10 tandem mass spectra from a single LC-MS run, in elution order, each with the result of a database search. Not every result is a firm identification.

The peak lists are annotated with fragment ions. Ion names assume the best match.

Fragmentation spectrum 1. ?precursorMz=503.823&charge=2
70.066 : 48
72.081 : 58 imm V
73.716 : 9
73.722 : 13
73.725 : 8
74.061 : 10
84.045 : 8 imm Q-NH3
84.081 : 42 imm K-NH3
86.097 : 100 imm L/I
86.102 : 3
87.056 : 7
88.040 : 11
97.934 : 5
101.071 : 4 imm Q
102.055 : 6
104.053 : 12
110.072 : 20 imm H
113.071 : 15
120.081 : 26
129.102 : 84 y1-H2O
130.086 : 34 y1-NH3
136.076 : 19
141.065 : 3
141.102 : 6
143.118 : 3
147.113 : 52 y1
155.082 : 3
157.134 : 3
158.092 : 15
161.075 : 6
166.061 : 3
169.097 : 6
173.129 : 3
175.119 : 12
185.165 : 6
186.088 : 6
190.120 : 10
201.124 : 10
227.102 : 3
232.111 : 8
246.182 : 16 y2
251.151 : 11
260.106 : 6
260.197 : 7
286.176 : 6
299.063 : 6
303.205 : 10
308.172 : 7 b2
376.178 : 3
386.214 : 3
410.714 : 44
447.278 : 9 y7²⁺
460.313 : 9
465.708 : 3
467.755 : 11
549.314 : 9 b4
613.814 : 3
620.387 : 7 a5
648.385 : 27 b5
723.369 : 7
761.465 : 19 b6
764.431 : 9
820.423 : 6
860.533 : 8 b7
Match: LH(cam)LQVIVK (tentative, 55%)

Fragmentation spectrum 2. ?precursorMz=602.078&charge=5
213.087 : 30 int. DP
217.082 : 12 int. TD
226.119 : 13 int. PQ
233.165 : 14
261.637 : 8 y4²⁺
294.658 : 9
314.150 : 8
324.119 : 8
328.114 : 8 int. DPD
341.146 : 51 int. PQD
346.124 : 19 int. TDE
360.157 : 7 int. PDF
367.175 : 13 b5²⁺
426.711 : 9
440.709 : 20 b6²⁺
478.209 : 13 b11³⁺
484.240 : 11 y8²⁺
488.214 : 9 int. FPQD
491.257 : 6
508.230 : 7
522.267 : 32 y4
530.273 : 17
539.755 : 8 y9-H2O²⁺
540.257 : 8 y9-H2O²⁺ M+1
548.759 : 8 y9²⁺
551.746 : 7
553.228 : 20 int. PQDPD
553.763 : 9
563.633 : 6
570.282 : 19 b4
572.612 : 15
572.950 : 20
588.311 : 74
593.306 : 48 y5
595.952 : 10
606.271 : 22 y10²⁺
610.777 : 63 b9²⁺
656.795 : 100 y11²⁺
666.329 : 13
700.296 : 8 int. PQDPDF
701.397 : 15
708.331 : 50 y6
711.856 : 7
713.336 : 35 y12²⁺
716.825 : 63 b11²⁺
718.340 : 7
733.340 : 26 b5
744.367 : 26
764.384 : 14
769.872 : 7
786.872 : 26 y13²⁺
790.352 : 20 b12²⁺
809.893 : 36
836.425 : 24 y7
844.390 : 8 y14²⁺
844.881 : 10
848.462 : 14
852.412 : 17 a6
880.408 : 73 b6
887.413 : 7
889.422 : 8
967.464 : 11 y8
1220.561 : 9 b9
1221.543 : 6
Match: FREHYFPQDPDFITDEMKDAPSYR as its M+2 isotope (confident, 99%)
Modified residues: none; Intensity explained: 70%

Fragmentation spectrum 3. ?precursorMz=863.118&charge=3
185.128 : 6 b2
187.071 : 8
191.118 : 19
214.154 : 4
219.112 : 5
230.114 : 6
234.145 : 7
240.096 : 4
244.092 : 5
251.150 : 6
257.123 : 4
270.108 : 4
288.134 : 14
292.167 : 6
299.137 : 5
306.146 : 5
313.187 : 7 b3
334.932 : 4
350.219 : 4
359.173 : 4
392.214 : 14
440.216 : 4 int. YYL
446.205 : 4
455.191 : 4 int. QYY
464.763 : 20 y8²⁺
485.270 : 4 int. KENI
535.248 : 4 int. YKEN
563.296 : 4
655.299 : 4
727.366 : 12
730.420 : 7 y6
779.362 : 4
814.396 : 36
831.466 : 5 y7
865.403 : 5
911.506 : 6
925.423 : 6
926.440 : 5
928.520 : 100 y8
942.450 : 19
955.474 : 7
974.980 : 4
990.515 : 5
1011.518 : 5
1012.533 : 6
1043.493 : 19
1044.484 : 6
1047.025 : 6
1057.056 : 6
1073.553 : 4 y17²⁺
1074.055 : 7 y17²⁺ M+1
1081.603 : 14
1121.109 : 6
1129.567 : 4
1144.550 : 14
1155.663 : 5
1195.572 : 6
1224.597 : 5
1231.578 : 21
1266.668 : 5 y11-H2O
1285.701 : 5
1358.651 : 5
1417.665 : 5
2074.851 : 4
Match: IAQQYYLMYKENIPTSQLVQR as its M+1 isotope (fairly confident, 90%)
Modified residues: none; Intensity explained: 31%; Species: Nematostella vectensis

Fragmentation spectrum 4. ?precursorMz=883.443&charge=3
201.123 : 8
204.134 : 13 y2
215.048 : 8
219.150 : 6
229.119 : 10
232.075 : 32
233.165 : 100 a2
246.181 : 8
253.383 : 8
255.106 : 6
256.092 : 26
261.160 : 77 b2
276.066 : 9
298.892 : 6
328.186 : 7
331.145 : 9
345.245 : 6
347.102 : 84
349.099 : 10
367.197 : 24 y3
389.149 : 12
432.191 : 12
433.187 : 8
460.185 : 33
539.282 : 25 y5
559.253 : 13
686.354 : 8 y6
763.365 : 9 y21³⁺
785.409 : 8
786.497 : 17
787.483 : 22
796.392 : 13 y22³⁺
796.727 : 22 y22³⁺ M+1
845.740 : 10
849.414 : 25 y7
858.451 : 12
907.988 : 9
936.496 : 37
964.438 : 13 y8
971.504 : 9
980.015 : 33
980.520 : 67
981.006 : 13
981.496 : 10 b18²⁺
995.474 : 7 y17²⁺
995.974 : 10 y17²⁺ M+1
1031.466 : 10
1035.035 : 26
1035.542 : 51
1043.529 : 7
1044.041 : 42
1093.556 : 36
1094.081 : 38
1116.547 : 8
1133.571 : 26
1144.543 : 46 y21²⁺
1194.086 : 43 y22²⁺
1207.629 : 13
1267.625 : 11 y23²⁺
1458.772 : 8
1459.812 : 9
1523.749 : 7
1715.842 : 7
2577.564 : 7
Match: IFVGGLAHSTSKQDLEDYFTAYGK as its M+1 isotope (fairly confident, 90%)
Modified residues: none; Intensity explained: 35%; Species: Nematostella vectensis

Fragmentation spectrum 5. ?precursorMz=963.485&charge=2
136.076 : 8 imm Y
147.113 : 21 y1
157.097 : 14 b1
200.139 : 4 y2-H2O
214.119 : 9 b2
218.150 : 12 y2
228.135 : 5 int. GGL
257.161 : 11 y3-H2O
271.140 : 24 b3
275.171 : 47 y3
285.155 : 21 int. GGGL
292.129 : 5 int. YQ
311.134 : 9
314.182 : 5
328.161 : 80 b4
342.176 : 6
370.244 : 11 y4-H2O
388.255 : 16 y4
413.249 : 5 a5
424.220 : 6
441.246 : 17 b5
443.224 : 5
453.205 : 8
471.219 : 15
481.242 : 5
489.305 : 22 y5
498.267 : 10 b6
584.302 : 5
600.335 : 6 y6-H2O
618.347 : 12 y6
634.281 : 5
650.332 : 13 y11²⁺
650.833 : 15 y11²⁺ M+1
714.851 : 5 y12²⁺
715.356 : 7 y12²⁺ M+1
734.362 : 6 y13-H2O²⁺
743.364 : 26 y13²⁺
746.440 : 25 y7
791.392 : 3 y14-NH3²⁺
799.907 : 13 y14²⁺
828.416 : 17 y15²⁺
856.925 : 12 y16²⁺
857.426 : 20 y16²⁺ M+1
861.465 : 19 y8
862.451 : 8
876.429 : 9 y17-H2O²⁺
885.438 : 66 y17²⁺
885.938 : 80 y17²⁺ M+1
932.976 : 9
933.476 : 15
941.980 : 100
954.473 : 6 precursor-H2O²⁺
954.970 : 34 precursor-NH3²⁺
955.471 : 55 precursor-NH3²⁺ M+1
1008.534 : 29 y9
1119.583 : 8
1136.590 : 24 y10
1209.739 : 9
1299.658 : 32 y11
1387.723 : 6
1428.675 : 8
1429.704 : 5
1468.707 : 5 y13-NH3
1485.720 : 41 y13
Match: (carb)-LGGGLGEYQFDKETLGAK (fairly confident, 85%)
Modified residues: carbamylation on the N-terminus; Intensity explained: 80%; Species: Nematostella vectensis

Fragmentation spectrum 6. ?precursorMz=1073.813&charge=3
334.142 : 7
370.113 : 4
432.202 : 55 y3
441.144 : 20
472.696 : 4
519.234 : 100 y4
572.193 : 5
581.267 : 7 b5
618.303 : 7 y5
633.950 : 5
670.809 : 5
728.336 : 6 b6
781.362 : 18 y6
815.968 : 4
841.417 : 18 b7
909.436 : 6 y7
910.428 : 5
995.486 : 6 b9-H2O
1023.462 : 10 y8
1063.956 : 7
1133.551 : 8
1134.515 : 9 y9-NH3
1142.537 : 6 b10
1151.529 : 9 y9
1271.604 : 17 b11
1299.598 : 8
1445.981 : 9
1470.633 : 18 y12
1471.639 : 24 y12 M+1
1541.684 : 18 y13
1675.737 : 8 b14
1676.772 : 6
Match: DINTHFLTAEEC(cam)IMAGDFQNQYVSPC(cam)R as its M+3 isotope (confident, 99%)
Modified residues: carbamidomethylation on C12 and carbamidomethylation on C26; Intensity explained: 78%

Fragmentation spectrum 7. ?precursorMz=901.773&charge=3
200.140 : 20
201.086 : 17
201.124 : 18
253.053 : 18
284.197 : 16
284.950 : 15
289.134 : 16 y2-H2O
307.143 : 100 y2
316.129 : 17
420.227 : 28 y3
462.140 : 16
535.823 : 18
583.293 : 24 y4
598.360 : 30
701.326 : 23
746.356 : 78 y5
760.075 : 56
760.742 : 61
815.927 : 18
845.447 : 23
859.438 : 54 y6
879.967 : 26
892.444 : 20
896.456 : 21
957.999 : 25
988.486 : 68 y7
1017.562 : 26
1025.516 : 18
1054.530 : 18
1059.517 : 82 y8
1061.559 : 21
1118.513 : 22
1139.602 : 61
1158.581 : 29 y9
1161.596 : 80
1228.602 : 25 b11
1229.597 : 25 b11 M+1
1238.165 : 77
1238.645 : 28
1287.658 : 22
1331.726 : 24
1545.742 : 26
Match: FKEFGLSNYAAWEVAEIYYLC(cam)K as its M+2 isotope (fairly confident, 90%)
Modified residues: carbamidomethylation on C21; Intensity explained: 38%; Species: Nematostella vectensis

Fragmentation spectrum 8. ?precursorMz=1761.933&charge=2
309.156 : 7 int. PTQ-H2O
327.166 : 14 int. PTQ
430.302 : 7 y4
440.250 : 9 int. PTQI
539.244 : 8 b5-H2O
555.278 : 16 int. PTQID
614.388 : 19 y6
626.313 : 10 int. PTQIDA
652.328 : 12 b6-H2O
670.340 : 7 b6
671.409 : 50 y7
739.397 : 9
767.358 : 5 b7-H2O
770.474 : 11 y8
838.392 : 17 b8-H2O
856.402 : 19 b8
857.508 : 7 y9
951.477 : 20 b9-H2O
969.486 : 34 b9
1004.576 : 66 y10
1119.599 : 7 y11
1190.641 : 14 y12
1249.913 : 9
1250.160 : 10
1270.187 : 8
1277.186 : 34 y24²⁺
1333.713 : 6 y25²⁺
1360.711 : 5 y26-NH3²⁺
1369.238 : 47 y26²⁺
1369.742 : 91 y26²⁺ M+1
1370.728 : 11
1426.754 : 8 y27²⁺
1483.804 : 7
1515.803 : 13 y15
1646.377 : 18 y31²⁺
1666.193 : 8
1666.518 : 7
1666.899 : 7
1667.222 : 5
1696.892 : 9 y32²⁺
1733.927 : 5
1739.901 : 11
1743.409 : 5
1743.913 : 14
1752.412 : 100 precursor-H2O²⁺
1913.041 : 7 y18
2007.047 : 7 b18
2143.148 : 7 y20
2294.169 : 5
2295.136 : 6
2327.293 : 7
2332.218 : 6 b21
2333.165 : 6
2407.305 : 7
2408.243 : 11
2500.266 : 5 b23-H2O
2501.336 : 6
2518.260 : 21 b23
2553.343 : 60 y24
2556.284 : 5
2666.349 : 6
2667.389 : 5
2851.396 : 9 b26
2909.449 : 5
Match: ETPTQIDAIPEAITELQRPVEADFSVGPSGLIK as its M+1 isotope (confident, 99%)
Modified residues: none; Intensity explained: 81%; Species: Nematostella vectensis

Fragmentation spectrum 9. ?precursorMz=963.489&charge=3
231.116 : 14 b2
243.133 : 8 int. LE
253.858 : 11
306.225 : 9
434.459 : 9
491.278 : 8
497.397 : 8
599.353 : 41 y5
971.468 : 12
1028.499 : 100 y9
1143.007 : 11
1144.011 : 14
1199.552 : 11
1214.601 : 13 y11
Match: MVLEGLFWSGTPLLESVGENEPEVVR as its M+1 isotope (tentative, 60%)

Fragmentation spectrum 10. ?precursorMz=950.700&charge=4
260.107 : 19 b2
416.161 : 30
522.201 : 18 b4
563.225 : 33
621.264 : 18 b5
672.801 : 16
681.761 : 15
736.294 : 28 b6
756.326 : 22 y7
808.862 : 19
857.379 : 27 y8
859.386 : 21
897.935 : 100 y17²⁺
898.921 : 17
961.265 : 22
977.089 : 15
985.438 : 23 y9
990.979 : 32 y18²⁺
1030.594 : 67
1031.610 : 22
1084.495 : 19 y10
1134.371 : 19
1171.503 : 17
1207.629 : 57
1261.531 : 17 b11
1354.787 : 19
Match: C(cam)VFDVDPEEGLTLTELWPGVSIQEVQTSTGC(cam)GFK as its M+1 isotope (fairly confident, 90%)
Modified residues: carbamidomethylation on C1 and carbamidomethylation on C31; Intensity explained: 45%; Species: Nematostella vectensis

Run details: Sample source (organism): Nematostella vectensis. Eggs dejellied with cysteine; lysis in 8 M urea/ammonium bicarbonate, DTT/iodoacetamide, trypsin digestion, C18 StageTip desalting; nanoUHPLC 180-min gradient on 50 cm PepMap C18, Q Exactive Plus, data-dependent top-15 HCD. The proteins were cleaved with trypsin. The technique used to fragment the peptides was HCD.